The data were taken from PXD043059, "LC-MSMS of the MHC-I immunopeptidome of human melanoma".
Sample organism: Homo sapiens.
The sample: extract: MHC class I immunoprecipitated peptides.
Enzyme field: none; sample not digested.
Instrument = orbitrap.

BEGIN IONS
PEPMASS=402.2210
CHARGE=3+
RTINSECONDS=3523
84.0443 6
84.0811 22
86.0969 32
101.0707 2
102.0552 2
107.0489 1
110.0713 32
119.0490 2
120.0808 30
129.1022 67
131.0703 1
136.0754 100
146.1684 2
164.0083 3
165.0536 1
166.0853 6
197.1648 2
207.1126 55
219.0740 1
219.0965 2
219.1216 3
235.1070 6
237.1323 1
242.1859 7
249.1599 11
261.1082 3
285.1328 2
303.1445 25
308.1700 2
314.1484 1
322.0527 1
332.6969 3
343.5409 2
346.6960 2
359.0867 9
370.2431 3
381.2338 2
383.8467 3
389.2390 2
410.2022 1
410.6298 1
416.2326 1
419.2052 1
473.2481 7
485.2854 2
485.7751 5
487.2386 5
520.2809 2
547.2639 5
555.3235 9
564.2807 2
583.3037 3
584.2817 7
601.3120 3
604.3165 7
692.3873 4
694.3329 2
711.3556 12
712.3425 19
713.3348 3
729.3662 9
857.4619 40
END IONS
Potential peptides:
1. AYIKQQGIHF [secure]
PTMs: none
Chemical formula: C57H85N15O14
Calculated mass: 1203.6400 Da
Error: +0.9 ppm
Matched intensity: 70%
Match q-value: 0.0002
Source protein: Zinc finger protein 655 (ZNF655, Q8N720)
Location: 366-375
Fragment assignments:
Y immonium: 136.08
a2: 207.11
y7: 857.46
L/I immonium: 86.10
H immonium: 110.07
F immonium: 120.08
y2: 303.14
K-NH3 immonium: 84.08
y6-NH3: 712.34
y6: 729.37
y5-NH3: 584.28
y4: 473.25
internal-IK: 242.19
b2: 235.11
Q-NH3 immonium: 84.04
y1: 166.09
y8^2: 485.78
y5: 601.31
internal-IKQ: 370.24
Q immonium: 101.07
internal-GIH: 308.17
y2-H2O: 285.13
b9^2: 520.28
y3: 416.23
y4^2: 237.13